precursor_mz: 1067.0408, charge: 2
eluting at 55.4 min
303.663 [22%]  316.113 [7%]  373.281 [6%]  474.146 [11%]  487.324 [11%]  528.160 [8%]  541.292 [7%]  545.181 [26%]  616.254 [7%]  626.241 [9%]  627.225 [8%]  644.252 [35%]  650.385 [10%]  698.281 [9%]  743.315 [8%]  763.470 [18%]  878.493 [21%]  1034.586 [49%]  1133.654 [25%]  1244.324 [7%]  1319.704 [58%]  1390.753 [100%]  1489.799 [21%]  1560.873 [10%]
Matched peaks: y3 +LIK 373.281, y4 +N 487.324, y5 +Y 650.385, y6 +I 763.470, y7 +D 878.493, y9 +GV 1034.586, y10 +V 1133.654, y12 +GE 1319.704, y13 +A 1390.753, y15 +AV 1560.873, b6 644.252, b7 +V 743.315, b6-H2O 626.241, b6-NH3 627.225, a6 616.254, internal DEA 316.113, internal NDDE 474.146
Peptide call: VNDDEAVAGEVGVDIYNLIK
Est. probability: 99%
Mods: none | Molecular formula: C93H149N23O34 | Monoisotopic mass: 2132.0637 Da | Explained intensity: 80% | Cleavages seen: 11 of 19 | Observed mass: 2132.067 Da | Stretches of unproven order: V1-E5, G9-E10, G12-V13, L18-K20

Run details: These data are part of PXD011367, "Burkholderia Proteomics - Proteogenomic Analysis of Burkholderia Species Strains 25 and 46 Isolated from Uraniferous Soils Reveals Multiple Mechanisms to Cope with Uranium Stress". The sample analysed here came from Burkholderia sp. H5.7(2011). The proteins were cleaved with trypsin. The measurements were made on Q Exactive.